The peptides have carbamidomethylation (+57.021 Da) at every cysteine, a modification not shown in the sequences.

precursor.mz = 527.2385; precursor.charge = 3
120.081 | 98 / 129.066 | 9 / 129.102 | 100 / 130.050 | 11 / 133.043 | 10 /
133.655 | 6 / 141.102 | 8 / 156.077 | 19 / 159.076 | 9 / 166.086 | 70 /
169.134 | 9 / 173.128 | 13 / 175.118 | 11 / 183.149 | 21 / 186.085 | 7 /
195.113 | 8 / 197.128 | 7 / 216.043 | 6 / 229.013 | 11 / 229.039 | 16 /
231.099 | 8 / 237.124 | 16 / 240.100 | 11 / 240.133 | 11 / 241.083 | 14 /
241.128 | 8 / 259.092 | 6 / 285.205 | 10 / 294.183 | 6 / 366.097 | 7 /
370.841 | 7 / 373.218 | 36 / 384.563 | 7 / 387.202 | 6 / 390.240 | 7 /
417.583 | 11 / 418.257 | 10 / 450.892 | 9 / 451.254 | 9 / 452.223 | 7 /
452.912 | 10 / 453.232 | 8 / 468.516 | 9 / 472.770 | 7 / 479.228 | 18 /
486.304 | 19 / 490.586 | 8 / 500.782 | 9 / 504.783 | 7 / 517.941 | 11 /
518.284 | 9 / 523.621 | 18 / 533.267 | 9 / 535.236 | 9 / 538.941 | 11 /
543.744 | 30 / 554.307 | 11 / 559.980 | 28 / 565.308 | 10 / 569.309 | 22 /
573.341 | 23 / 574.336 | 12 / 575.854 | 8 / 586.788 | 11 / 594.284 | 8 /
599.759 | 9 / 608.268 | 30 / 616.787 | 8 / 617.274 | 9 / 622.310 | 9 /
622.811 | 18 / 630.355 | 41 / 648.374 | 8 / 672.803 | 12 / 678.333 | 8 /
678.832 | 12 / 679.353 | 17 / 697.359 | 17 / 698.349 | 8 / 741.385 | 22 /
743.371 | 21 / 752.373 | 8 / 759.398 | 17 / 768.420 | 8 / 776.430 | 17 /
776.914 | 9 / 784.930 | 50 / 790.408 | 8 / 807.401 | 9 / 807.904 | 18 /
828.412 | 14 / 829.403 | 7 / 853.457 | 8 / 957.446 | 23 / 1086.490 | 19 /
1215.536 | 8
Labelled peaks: 166.086 (y_1) | 237.124 (y_2) | 285.205 (b_2) | 697.359 (b_6) | 828.412 (b_7) | 957.446 (b_8) | 479.228 (b_8++) | 1086.490 (b_9) | 543.744 (b_9++) | 1215.536 (b_10) | 608.268 (b_10++) | 565.308 (b_5-NH3) | 679.353 (b_6-H2O) | 535.236 (b_9-NH3++) | 599.759 (b_10-NH3++) | 120.081 (imm F)
Peptide call: KRPAEDMEEEQAF
P(correct): 0.99
Modifications: none; Calculated monoisotopic mass: 1578.6984 Da; Precursor error: -3.0 ppm; Protein: Heterogeneous nuclear ribonucleoprotein K (HNRNPK, P61978); Protein positions: 21-33; Measured neutral mass: 1578.694 Da; Stretches of unproven order: K1-R2, P3-D6

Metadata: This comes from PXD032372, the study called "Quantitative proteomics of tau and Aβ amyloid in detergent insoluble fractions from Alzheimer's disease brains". The origin of the sample is Homo sapiens. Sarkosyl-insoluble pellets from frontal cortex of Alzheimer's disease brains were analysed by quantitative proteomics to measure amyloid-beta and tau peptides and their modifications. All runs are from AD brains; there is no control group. Sample details: material: frontal cortex; clinical group: Alzheimer's disease. Enzyme used for proteolysis: Lys-N. Fragmentation by HCD; spectra measured on Orbitrap Eclipse.